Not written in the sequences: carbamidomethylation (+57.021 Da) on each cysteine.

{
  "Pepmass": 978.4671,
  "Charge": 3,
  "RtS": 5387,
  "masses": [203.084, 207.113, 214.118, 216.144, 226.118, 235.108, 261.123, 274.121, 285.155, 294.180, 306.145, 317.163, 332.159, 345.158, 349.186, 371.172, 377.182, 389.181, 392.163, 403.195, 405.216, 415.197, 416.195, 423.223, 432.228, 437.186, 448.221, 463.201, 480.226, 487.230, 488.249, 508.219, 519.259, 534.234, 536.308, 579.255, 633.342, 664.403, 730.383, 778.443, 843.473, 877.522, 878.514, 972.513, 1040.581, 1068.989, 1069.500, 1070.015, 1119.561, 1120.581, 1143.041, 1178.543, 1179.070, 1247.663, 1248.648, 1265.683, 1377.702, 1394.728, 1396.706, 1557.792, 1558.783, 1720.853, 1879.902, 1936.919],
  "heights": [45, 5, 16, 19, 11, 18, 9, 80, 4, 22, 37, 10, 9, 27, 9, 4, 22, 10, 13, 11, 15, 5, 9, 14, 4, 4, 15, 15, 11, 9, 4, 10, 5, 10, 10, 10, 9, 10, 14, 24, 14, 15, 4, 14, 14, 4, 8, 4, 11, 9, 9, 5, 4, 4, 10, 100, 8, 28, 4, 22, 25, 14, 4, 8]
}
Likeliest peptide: MAAAYAAFSNGGTYYEPQYVNKIEFK, probability 0.99
PTMs: none | Formula: C136H193N31O40S | Calculated monoisotopic mass: 2932.3742 Da | Intensity explained: 73% | Bonds covered: 16 of 25 | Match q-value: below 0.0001 | Taxon: Streptococcus mutans
Fragment matches: 203.084 -> b2 | 207.113 -> int. AY-CO | 214.118 -> int. VN | 226.118 -> int. PQ | 235.108 -> int. AY | 274.121 -> b3 | 294.180 -> y2 | 306.145 -> int. AAY | 317.163 -> a4 | 345.158 -> b4 | 377.182 -> int. YVN | 389.181 -> int. PQY | 405.216 -> y3-H2O | 423.223 -> y3 | 480.226 -> a5 | 488.249 -> int. PQYV | 508.219 -> b5 | 536.308 -> y4 | 579.255 -> b6 | 633.342 -> y10^2 | 664.403 -> y5 | 730.383 -> int. PQYVNK | 778.443 -> y6 | 877.522 -> y7 | 1040.581 -> y8 | 1247.663 -> y10-H2O | 1248.648 -> y10-NH3 | 1265.683 -> y10 | 1377.702 -> y11-NH3 | 1394.728 -> y11 | 1557.792 -> y12 | 1558.783 -> y12 iso1 | 1720.853 -> y13

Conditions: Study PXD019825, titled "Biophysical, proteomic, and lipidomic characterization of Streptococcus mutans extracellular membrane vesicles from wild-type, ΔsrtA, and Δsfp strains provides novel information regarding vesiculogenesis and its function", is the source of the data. In terms of species, the sample is from Streptococcus mutans serotype C. Sample details: material: cytoplasmic membrane; medium: Terleckyj defined medium; genotype: srtA deletion. Proteins were subjected to digestion with trypsin. Recorded on Q Exactive HF.